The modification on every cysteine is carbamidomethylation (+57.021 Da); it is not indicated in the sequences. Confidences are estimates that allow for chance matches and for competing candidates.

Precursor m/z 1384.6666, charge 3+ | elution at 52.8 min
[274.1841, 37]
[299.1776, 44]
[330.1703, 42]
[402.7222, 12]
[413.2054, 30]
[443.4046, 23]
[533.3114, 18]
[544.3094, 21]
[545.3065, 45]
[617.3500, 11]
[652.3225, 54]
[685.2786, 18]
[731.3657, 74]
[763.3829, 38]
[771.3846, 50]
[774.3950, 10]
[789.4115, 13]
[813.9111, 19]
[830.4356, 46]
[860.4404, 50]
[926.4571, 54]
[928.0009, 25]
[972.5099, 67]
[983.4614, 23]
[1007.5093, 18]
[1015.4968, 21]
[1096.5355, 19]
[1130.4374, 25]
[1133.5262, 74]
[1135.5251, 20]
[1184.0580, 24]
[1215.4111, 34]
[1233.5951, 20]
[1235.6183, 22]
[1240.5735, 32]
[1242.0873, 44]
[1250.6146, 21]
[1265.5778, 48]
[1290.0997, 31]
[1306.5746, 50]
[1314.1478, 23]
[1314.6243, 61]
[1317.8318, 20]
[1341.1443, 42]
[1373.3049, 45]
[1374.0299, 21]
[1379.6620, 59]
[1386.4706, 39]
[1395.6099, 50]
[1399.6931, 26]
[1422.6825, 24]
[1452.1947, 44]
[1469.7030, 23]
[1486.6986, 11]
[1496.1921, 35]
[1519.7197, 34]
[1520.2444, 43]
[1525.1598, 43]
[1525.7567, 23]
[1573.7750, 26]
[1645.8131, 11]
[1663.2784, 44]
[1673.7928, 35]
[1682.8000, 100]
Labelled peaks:
y(2): 274.1841
y(6): 731.3657
y(7): 830.4356
y(10): 1250.6146
y(12): 1525.7567
y(12)^2: 763.3829
y(16)^2: 983.4614
y(19)^2: 1133.5262
y(21)^2: 1240.5735
y(22)^2: 1290.0997
y(26)^2: 1519.7197
b(3): 330.1703
b(8): 789.4115
b(10): 1015.4968
b(15): 1573.7750
y(10)-17: 1233.5951
y(11)-18: 1379.6620
y(29)-17^2: 1673.7928
b(4)-18: 413.2054
b(8)-18: 771.3846
b(11)-18: 1096.5355
Best hit: DTLTISGTPEVTCVVVDVGQDDPEVQFSWFVDNVEVR
Probability correct: 0.90
Could also be: none in contention
Modifications: only the fixed ones; Theoretical neutral mass: 4150.9681 Da; Residues the ladder does not order: D1-L3, T4-T8, P9-E10, T12-V15, D17-V18, G19-D21, D22-V25, Q26-F27, S28-F30, D32-E35, V36-R37

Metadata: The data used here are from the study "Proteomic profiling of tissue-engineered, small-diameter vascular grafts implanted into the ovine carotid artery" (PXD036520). Species sampled: Ovis aries. The protease here was trypsin. Tandem mass spectra were obtained on timsTOF Pro.